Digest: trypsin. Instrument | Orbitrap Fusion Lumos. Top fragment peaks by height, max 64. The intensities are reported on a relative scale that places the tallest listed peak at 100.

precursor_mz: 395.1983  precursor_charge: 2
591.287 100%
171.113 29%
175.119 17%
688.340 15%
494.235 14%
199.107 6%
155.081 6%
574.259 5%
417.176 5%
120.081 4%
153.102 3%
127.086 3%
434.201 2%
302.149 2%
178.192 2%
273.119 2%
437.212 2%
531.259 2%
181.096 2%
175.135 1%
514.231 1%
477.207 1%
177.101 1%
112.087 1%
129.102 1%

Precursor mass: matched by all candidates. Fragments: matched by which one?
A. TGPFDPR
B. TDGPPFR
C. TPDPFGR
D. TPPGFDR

D
Matching the b and y ions to the spectrum gives 2 for A, 2 for B, 4 for C and 6 for D.

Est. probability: 99%
What each peak is:
112.087,Imm-R-NH3
120.081,Imm-F
127.086,int PG-CO
155.081,int PG
171.113,a2+
175.119,y1+
181.096,b2-H2O+
199.107,b2+
273.119,y2-NH3+
302.149,int PGF
417.176,int PGFD
437.212,y3+
477.207,y4-NH3+
494.235,y4+
514.231,int PPGFD
574.259,y5-NH3+
591.287,y5+
688.340,y6+